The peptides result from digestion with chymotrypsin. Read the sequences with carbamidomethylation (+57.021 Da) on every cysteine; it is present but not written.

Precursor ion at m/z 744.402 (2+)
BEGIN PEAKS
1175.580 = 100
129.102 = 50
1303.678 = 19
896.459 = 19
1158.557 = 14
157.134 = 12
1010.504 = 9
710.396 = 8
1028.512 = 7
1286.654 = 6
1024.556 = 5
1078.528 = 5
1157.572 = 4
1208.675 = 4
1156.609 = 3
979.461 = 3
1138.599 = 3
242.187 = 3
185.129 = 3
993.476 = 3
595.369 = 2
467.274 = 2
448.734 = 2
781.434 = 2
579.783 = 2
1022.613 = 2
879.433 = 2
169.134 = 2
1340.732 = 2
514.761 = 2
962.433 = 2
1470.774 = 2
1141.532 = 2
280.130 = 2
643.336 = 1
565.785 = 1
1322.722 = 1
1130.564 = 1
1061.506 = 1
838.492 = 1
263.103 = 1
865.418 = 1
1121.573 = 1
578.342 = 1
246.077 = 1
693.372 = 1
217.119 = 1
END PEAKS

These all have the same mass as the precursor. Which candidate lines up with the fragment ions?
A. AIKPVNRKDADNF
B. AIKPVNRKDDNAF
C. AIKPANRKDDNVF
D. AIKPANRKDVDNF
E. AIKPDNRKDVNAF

AIKPVNRKDADNF, option A.

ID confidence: 99%
Annotated peaks:
1175.580	y10
1303.678	y11
1158.557	y10-NH3
157.134	a2
710.396	internal-PVNRKD
1286.654	y11-NH3
1078.528	y9
1157.572	y10-H2O
1208.675	b11
979.461	y8
242.187	internal-IK
185.129	b2
595.369	internal-PVNRK
467.274	internal-PVNR
579.783	y10-NH3^2
1022.613	b9
962.433	y8-NH3
280.130	y2
643.336	y11-H2O^2
1322.722	b12
1061.506	y9-NH3
263.103	y2-NH3
865.418	y7